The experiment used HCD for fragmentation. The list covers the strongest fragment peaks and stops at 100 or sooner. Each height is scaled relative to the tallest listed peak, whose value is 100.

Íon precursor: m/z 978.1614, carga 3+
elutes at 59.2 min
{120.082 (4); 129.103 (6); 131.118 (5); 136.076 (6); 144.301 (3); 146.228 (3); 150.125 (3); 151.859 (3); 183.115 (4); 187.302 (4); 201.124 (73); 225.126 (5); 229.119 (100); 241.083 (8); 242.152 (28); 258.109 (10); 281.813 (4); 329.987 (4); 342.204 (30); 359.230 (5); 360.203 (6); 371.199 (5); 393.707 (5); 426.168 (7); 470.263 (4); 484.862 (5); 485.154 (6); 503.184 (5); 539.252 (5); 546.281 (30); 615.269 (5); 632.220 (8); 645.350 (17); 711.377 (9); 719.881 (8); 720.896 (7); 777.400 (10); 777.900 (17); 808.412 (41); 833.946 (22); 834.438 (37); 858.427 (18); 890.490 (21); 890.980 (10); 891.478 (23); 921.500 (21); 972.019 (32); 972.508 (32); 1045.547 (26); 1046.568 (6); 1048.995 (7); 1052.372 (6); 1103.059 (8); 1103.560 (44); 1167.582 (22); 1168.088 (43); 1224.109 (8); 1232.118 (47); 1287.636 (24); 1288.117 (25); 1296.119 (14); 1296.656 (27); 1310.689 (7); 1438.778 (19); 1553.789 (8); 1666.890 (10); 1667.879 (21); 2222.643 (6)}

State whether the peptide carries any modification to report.
No modification to report.

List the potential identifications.
DLLQEEDFYILDQGGFKIYVWQGR (prob. 99%)

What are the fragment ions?
imm F 120.082
imm Y 136.076
a2 201.124
b2 229.119
int. LQ 242.152
int. QE 258.109
b3 342.204
y3 360.203
int. DFY 426.168
b4 470.263
int. DFYI 539.252
y4 546.281
y5 645.350
y12-NH3 2+ 711.377
y12 2+ 719.881
y13 2+ 777.400
y13 2+ iso1 777.900
y6 808.412
y14 2+ 833.946
y15 2+ 890.490
y7 921.500
y16 2+ 972.019
y17 2+ 1045.547
y18 2+ 1103.059
y19 2+ 1167.582
y19 2+ iso1 1168.088
y20 2+ 1232.118
y21-NH3 2+ 1287.636
y21 2+ 1296.119
y11 1310.689
y12 1438.778
y13 1553.789
y14 1666.890

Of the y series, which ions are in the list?
y3, y4, y5, y6, y7, y11, y12, y13, y14, y15, y16, y17, y18, y19, y20 and y21.

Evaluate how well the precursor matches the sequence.
The theoretical value, m/z 978.1554, yields a relative error of +6.2 ppm.